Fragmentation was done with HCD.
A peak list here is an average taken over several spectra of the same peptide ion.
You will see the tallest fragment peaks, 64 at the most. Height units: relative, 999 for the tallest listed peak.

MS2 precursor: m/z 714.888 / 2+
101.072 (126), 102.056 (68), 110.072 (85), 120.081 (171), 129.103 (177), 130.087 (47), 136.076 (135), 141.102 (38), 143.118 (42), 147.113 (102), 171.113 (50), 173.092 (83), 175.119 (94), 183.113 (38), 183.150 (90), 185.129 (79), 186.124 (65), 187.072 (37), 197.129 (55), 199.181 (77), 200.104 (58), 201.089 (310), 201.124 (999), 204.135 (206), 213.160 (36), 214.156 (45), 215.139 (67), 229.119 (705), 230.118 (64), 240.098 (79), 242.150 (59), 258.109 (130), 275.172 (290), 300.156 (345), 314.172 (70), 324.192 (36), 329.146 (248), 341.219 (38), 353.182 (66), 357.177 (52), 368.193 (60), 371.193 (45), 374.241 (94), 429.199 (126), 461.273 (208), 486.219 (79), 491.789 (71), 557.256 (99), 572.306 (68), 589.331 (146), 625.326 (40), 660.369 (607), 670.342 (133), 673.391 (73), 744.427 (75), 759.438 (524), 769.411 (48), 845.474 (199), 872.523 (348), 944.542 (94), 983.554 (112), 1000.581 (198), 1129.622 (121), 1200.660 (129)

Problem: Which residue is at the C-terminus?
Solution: That is lysine (K).

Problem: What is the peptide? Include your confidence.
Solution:
1) DIAEQLVAQSVAGK (0.99)

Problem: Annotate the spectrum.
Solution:
m/z 101.072: imm Q
m/z 102.056: imm E
m/z 129.103: y1-H2O
m/z 130.087: y1-NH3
m/z 143.118: internal VA-CO
m/z 147.113: y1
m/z 171.113: internal VA
m/z 173.092: internal AE-CO
m/z 185.129: internal IA
m/z 186.124: y2-H2O
m/z 200.104: internal AQ
m/z 201.089: internal AE
m/z 201.124: a2
m/z 204.135: y2
m/z 213.160: internal LV
m/z 214.156: internal QL-CO
m/z 229.119: b2
m/z 230.118: internal EQ-CO
m/z 240.098: internal EQ-H2O
m/z 242.150: internal QL
m/z 258.109: internal EQ
m/z 275.172: y3
m/z 300.156: b3
m/z 314.172: internal IAE
m/z 329.146: internal AEQ
m/z 341.219: internal QLV
m/z 353.182: internal EQL-H2O
m/z 371.193: internal EQL
m/z 374.241: y4
m/z 429.199: b4
m/z 461.273: y5
m/z 491.789: y10-H2O(2+)
m/z 557.256: b5
m/z 572.306: y6-NH3
m/z 589.331: y6
m/z 660.369: y7
m/z 670.342: b6
m/z 759.438: y8
m/z 769.411: b7
m/z 872.523: y9
m/z 983.554: y10-NH3
m/z 1000.581: y10
m/z 1129.622: y11
m/z 1200.660: y12

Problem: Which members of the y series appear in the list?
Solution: y1, y2, y3, y4, y5, y6, y7, y8, y9, y10, y11 and y12.

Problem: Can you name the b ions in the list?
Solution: b2, b3, b4, b5, b6 and b7.

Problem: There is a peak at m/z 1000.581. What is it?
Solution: m/z 1000.581 represents y10, namely the last 10 residues (QLVAQSVAGK), charge 1+.

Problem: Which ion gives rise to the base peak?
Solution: m/z 201.124 is due to a2, that is, the first 2 residues (DI), charge 1+, minus CO.